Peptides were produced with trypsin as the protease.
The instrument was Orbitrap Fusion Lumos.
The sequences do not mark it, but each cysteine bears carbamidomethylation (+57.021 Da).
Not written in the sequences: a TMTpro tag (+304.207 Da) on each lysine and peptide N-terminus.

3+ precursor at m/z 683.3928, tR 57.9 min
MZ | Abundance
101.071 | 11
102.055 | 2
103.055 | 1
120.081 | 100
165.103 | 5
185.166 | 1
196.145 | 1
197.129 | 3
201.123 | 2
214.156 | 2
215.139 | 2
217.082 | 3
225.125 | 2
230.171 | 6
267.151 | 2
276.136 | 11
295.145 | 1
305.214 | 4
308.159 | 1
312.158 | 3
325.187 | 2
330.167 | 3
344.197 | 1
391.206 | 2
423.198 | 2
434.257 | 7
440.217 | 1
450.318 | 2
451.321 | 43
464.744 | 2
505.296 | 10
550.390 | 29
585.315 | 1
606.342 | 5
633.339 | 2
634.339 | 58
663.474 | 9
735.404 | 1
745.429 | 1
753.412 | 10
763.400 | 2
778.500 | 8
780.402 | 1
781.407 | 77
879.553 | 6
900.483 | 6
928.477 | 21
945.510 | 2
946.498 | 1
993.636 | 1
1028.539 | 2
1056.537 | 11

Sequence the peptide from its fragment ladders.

Precursor m/z 683.3928, charge 3+, neutral mass 2047.157 Da.

Series: y; read from: C-terminus; start: water plus a proton (19.018):
y1 451.321: +432.303 = K(+304.21)
y2 550.390: +99.069 = V
y3 663.474: +113.084 = L/I
y4 778.500: +115.026 = D
y5 879.553: +101.053 = T
Step from the last y ion to MH+: 1168.61 = a stretch of undetermined residues

b series, N-terminal end first, starting from the mass of a proton (1.007):
b1 434.257: +433.250 = E with the terminal +304.21
b2 505.296: +71.039 = A
b3 634.339: +129.043 = E
b4 781.407: +147.068 = F
b5 928.477: +147.070 = F
b6 1056.537: +128.060 = Q

From b 1056.537, y 879.553 and the neutral mass: 113.08 = L/I

Matched peptide: EAEFFQLTDLVK. Calculated mass: 2047.149 Da. The masses do not tell L from I, so that choice is not read from the ladders.

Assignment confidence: high, 99%
Peak labels:
mz,ion
101.071,imm(Q)
102.055,imm(E)
120.081,imm(F)
197.129,internal LT-H2O
215.139,internal LT
217.082,internal TD
267.151,internal FF-CO
276.136,internal FQ
295.145,internal FF
305.214,tag ion
312.158,internal LTD-H2O
330.167,internal LTD
434.257,b1
451.321,y1
505.296,b2
550.390,y2
606.342,a3
634.339,b3
663.474,y3
753.412,a4
763.400,b4-H2O
778.500,y4
781.407,b4
879.553,y5
900.483,a5
928.477,b5
1028.539,a6
1056.537,b6